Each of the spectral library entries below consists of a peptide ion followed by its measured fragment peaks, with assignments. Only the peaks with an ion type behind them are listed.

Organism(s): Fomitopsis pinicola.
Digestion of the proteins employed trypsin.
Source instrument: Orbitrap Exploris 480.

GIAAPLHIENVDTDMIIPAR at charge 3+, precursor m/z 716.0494
143.118 100.0 a2
171.113 55.5 b2
175.118 29.7 y1
242.150 70.1 b3
326.184 19.2 y3-NH3
343.208 38.7 y3
456.293 49.3 y4
569.376 34.1 y5
815.442 20.0 y7
916.487 23.4 y8
917.488 25.9 y16^2+
1031.535 21.9 y9
Reliability: 0.99

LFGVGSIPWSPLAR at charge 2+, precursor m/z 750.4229
120.081 22.4 Imm-F
175.119 8.3 y1
233.166 17.9 a2
261.161 7.9 b2
318.183 15.7 b3
371.173 6.3 int PWS
456.295 5.8 y4
543.323 5.4 y5
826.456 100.0 y7
939.545 7.6 y8
1026.573 6.6 y9
1083.590 25.6 y10
1239.697 11.9 y12
Reliability: 0.99